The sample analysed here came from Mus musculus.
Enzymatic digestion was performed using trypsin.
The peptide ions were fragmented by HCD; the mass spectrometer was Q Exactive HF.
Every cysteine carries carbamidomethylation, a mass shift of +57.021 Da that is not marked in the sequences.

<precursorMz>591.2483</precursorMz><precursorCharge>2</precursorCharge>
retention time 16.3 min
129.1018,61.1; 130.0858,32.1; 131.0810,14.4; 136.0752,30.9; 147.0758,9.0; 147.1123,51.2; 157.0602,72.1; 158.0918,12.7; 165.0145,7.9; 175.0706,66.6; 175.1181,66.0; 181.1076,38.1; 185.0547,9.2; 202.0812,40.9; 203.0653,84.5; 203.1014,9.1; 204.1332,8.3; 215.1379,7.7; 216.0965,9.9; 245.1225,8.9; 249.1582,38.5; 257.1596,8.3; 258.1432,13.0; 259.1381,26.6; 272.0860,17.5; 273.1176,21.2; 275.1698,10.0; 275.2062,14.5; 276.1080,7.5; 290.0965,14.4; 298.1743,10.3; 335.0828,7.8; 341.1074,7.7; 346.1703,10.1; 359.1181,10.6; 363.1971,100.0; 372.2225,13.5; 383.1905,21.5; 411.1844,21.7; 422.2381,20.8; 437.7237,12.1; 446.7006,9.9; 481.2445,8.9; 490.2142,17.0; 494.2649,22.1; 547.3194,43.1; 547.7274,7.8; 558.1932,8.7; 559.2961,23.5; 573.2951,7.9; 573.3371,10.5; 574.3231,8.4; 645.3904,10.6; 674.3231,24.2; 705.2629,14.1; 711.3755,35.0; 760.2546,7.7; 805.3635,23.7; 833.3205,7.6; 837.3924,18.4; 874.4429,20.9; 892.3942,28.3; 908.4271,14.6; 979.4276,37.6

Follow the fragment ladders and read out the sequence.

For the precursor at m/z 591.2483 in charge state 2+, the neutral mass is 1180.482 Da.

y ladder, read from the C-terminal end, beginning with water plus a proton (19.018):
y1 147.1123: +128.0945 = K
y2 275.1698: +128.0575 = Q
y3 422.2381: +147.0683 = F
y4 559.2961: +137.0580 = H
y5 674.3231: +115.0270 = D
y6 805.3635: +131.0404 = M
y7 892.3942: +87.0307 = S
y8 979.4276: +87.0334 = S
Final y -> MH+: 202.06 = perhaps A + M, or D + S (order unknown)

The b series goes from the N-terminus, and its starting value is a proton (1.007):
b2 203.0653: +202.0580 = perhaps A + M, or D + S (order unknown)
b3 290.0965: +87.0312 = S
b 760.2546: +470.1581 = an unassigned stretch
Last b ion to MH+ minus water: 403.22 = an unassigned stretch

The steps fix <gap 202.0580>SSMDHFQK, where a mass stands for residues that they leave open.

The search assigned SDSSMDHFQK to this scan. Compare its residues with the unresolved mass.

Gap 202.0580 -> SD (202.059)
Its calculated mass is 1180.482 Da, and the precursor gives 1180.482.

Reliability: 99%
Annotation: 147.1123 (y1) | 275.1698 (y2) | 422.2381 (y3) | 559.2961 (y4) | 674.3231 (y5) | 805.3635 (y6) | 892.3942 (y7) | 446.7006 (y7++) | 979.4276 (y8) | 490.2142 (y8++) | 547.7274 (y9++) | 203.0653 (b2) | 290.0965 (b3) | 760.2546 (b7) | 129.1018 (y1-H2O) | 130.0858 (y1-NH3) | 257.1596 (y2-H2O) | 258.1432 (y2-NH3) | 185.0547 (b2-H2O) | 272.0860 (b3-H2O) | 359.1181 (b4-H2O) | 175.0706 (a2)